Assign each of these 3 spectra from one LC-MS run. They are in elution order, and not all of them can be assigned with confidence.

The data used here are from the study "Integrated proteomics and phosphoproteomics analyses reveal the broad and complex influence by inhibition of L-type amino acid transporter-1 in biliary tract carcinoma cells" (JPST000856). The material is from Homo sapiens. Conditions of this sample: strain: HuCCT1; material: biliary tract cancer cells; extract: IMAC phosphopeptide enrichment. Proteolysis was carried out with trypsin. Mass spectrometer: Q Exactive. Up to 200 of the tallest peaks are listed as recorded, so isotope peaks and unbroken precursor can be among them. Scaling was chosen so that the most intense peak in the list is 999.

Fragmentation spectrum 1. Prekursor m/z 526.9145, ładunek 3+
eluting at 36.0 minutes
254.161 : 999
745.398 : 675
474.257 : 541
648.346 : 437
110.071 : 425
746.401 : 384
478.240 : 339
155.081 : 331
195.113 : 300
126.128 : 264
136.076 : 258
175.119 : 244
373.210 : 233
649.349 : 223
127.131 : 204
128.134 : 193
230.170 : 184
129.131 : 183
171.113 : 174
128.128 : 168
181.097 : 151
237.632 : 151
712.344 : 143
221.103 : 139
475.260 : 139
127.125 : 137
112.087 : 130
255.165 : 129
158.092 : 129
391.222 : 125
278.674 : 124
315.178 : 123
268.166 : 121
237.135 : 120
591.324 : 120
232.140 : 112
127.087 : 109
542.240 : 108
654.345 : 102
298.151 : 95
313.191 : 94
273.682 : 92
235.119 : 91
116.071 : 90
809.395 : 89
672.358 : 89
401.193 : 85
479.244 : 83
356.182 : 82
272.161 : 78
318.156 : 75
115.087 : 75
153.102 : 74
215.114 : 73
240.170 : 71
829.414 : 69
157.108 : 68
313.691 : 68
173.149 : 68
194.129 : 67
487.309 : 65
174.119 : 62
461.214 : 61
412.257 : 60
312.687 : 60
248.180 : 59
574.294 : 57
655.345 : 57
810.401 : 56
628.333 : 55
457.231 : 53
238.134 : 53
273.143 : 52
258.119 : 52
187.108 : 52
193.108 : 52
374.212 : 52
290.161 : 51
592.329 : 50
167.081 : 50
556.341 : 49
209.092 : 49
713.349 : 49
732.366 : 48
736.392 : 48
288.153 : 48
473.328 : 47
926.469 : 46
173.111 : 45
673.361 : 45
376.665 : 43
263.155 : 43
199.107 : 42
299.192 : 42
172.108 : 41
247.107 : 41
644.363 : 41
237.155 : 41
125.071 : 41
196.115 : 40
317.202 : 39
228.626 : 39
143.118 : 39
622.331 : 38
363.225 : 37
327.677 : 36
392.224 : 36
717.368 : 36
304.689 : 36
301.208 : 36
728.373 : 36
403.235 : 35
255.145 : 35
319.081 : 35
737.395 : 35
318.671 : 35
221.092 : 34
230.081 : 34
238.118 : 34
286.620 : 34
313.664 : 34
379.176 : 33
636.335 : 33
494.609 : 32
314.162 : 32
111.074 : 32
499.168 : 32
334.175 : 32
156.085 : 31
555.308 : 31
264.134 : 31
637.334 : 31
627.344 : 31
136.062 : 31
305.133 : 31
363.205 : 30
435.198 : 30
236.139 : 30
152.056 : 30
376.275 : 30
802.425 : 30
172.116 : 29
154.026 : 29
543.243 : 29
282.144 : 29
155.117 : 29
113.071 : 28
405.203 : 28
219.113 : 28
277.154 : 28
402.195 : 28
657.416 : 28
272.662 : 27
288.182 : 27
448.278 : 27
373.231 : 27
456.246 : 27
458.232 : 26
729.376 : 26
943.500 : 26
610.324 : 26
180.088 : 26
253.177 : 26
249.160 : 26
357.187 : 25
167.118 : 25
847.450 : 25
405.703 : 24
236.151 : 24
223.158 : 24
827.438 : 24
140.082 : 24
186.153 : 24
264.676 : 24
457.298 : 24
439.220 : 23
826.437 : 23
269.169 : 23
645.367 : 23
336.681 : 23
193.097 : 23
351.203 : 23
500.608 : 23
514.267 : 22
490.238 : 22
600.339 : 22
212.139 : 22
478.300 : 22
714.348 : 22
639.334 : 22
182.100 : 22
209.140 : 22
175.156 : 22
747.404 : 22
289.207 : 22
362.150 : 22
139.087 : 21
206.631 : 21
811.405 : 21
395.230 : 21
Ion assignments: none made
Proposed sequence: unassigned
Observed mass: 1577.722 Da

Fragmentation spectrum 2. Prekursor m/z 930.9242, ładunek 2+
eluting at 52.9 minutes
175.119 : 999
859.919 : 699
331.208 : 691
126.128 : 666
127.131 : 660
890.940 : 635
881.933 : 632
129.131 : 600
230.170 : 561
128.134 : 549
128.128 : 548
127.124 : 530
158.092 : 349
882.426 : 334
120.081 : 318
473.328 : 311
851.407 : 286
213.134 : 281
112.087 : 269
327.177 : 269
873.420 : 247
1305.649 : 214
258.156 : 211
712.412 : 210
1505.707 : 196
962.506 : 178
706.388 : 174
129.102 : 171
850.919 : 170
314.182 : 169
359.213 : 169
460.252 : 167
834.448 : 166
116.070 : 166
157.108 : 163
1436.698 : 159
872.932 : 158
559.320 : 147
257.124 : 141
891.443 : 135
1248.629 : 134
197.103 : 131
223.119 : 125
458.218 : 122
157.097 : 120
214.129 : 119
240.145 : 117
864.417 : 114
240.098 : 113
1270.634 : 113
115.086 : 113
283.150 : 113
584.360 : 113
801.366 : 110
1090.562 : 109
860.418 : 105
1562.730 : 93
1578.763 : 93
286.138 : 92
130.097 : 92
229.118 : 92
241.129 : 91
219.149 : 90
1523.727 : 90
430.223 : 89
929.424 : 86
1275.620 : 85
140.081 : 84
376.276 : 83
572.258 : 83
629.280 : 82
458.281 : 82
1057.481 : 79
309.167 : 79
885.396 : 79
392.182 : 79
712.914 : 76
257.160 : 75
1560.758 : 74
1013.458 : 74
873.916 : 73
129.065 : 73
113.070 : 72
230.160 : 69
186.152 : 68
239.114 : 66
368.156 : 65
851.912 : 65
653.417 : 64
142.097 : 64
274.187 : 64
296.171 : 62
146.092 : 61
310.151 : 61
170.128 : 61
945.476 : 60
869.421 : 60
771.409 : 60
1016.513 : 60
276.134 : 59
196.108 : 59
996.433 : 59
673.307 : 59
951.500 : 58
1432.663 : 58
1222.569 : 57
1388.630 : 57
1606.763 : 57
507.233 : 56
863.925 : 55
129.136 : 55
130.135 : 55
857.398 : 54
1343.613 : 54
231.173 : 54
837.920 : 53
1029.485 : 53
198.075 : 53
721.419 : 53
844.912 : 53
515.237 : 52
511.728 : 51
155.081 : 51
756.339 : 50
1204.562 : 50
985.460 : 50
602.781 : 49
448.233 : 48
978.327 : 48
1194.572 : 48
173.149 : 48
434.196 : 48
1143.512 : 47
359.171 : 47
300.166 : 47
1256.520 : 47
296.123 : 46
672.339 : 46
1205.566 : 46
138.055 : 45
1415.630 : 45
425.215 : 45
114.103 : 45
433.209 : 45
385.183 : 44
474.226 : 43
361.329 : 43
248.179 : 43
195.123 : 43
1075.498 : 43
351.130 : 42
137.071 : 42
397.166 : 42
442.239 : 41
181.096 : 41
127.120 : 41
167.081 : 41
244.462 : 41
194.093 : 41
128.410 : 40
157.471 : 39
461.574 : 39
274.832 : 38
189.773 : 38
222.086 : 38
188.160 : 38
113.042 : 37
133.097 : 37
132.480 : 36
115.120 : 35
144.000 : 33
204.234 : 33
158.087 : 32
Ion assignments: 175.119 -> y1 +R, 274.187 -> y2 +V, 331.208 -> y3 +G, 851.407 -> b5, 157.108 -> y1-H2O, 158.092 -> y1-NH3, 257.160 -> y2-NH3, 314.182 -> y3-NH3, 1432.663 -> b10-H3PO4, 881.933 -> p-H3PO4++, 112.087 -> immonium R-NH3, 120.081 -> immonium F, 230.170 -> intact tag, 126.128 -> reporter ion, 127.120 -> reporter ion, 127.124 -> reporter ion, 127.131 -> reporter ion, 128.128 -> reporter ion, 128.134 -> reporter ion, 129.131 -> reporter ion, 129.136 -> reporter ion, 130.135 -> reporter ion, 231.173 -> intact tag isotope
Proposed sequence: (tmt)-AAVY(ph)HHFIS(ph)DGVR (low, 40%)
Observed mass: 1859.834 Da

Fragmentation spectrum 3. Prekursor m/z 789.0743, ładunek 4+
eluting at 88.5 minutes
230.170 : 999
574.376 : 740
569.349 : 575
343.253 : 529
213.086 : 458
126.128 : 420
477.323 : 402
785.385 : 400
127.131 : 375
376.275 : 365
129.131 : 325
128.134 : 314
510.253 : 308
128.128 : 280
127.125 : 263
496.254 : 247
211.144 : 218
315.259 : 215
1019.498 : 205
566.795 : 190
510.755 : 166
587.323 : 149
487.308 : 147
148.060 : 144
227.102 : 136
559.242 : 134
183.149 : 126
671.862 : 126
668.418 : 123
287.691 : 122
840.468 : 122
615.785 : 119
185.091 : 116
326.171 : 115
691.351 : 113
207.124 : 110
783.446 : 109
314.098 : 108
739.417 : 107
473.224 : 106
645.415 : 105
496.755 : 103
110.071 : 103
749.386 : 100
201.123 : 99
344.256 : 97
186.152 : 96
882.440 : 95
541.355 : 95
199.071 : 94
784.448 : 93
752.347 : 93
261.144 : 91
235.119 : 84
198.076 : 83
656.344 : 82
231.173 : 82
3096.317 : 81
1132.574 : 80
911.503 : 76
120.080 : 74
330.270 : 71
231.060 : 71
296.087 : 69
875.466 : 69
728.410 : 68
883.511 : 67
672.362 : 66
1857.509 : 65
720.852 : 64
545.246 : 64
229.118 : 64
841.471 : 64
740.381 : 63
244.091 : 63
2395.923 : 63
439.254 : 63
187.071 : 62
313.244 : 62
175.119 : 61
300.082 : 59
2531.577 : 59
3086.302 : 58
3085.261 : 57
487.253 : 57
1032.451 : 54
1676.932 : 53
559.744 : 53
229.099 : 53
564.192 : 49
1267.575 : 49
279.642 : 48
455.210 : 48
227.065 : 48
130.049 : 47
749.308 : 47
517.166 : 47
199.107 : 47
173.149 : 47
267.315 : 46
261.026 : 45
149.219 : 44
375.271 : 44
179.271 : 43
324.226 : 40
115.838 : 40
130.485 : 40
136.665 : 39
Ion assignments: none made
Proposed sequence: unidentified
Observed mass: 3152.268 Da